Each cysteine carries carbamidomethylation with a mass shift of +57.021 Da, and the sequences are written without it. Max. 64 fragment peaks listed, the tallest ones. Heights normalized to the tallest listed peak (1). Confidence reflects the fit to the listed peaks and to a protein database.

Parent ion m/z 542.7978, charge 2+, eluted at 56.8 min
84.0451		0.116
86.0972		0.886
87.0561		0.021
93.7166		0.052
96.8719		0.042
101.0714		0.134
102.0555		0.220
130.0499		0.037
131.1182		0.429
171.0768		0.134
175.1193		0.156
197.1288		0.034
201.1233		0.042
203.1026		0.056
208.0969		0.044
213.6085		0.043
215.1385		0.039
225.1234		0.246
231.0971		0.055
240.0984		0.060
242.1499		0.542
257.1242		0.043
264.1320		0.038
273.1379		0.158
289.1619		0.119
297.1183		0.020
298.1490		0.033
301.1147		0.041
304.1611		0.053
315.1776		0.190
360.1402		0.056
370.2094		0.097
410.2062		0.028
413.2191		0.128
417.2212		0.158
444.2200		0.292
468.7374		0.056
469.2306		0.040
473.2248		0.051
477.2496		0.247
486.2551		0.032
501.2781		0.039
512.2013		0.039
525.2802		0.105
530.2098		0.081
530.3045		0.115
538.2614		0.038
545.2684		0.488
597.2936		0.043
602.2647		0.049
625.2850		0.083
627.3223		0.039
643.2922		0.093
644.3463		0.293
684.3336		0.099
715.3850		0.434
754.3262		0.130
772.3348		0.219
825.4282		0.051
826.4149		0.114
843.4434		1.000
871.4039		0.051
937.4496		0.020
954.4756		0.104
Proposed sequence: LQQANLQNR
Reliability: secure, 99%
PTMs: none; Calculated mass: 1083.5785 Da; Error: +2.3 ppm; Intensity explained: 52%; Bonds covered: 8 of 8; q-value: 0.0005; Measured neutral mass: 1083.581 Da; Order not shown by the fragments: none
Peak annotations: {"84.0451": "imm Q-NH3", "86.0972": "imm L/I", "87.0561": "imm N", "101.0714": "imm Q", "175.1193": "y1", "225.1234": "b2-NH3", "242.1499": "b2", "257.1242": "internal-QQ", "289.1619": "y2", "370.2094": "b3", "417.2212": "y3", "486.2551": "y8++", "530.3045": "y4", "538.2614": "b5-NH3", "627.3223": "y5-NH3", "644.3463": "y5", "715.3850": "y6", "826.4149": "y7-NH3", "843.4434": "y7", "954.4756": "y8-NH3"}

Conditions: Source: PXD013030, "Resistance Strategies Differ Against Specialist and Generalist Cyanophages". Sample details: organism: Synechococcus; treatment: cyanophage infection. Proteins were subjected to digestion with trypsin. These are HCD spectra acquired on Q Exactive.